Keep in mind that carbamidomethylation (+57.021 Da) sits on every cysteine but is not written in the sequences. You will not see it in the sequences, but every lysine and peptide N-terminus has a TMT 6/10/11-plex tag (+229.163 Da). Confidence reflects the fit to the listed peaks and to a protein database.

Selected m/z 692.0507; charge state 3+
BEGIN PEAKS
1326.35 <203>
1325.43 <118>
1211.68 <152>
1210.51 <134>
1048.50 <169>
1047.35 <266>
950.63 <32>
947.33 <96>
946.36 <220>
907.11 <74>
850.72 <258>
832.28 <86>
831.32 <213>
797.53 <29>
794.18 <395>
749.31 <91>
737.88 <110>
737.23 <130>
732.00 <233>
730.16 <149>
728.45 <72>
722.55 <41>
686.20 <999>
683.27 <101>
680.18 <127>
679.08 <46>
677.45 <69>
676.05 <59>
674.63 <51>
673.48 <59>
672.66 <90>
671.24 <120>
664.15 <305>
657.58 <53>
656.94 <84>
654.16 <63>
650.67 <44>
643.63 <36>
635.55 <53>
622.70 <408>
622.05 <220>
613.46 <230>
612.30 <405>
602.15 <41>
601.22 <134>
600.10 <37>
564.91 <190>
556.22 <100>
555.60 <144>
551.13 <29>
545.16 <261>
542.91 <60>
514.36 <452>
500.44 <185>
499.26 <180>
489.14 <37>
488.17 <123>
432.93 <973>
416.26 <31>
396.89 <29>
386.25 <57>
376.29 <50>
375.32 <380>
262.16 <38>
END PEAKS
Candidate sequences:
  GVILHDYTDTELLLSR (0.99)
Molecular formula: C90[13C]4H153N22[15N]O29
Monoisotopic mass: 2073.1309 Da
Precursor mass error: -0.3 ppm
Intensity explained: 70%
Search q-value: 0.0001
Source protein: [F-actin]-monooxygenase MICAL3 (Mical3, Q8CJ19)
Position in protein: 312-327
Neutral mass: 2073.130 Da
Explained peaks:
686.20  precursor-H2O+++
432.93  b(6)++
514.36  b(7)++
622.70  b(9)++
612.30  b(4)
794.18  b(12)++
375.32  b(5)++
1047.35  y(9)
850.72  b(13)++
732.00  y(12)++
946.36  y(8)
831.32  y(7)
564.91  b(8)++
499.26  b(3)
1048.50  y(9) M+1
555.60  b(8)-H2O++
1210.51  y(10)
601.22  y(5)
737.23  b(11)++
488.17  y(4)
1325.43  y(11)
947.33  y(8) M+1
749.31  b(5)
672.66  b(10)++
832.28  y(7) M+1
907.11  b(14)++
654.16  y(11)-H2O++
386.25  b(2)
602.15  y(5) M+1
262.16  y(2)
489.14  y(4) M+1
950.63  b(15)++
416.26  y(7)++

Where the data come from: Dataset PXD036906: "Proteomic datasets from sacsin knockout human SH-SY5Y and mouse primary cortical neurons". Sampled organism(s): Mus musculus. The proteins underwent trypsin digestion. Fragmentation technique: CID. Fragment masses are of low resolution, good to about 0.5 m/z.